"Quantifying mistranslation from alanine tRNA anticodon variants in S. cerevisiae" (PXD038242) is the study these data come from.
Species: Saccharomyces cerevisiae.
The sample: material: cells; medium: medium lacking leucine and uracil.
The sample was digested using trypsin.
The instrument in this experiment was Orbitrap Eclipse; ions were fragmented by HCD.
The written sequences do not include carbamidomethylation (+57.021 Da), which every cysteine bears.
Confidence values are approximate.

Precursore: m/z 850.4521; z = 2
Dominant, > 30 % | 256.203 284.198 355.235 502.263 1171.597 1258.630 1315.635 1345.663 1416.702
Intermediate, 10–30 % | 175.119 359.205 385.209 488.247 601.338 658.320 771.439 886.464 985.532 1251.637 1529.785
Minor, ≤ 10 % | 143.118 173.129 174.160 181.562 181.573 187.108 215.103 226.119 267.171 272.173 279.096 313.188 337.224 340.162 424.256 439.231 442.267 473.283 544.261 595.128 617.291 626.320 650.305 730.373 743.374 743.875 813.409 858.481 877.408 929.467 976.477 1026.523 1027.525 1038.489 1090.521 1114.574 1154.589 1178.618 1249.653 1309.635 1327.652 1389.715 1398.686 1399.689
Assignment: K(ac)LASSGEVDK(ac)IESPR, strong
Molecular formula: C72H122N20O27 | Error: +6.4 ppm | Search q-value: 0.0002 | Protein match: Protein SPA2 (SPA2, P23201) | Location: 967-981 | Taxon: Saccharomyces cerevisiae | Measured neutral mass: 1698.890 Da | Order taken from the database: none
Ion assignments: 175.119 (y1) | 272.173 (y2) | 359.205 (y3) | 488.247 (y4) | 601.338 (y5) | 771.439 (y6) | 886.464 (y7) | 985.532 (y8) | 1114.574 (y9) | 1171.597 (y10) | 1258.630 (y11) | 1345.663 (y12) | 1416.702 (y13) | 1529.785 (y14) | 284.198 (b2) | 355.235 (b3) | 442.267 (b4) | 929.467 (b9) | 1327.652 (y12-H2O) | 1398.686 (y13-H2O) | 267.171 (b2-NH3) | 337.224 (b3-H2O) | 424.256 (b4-H2O) | 143.118 (a1) | 256.203 (a2) | 187.108 (internal VD-CO) | 215.103 (internal VD) | 385.209 (internal VDK(ac)) | 1399.689 (y13-H2O isotope)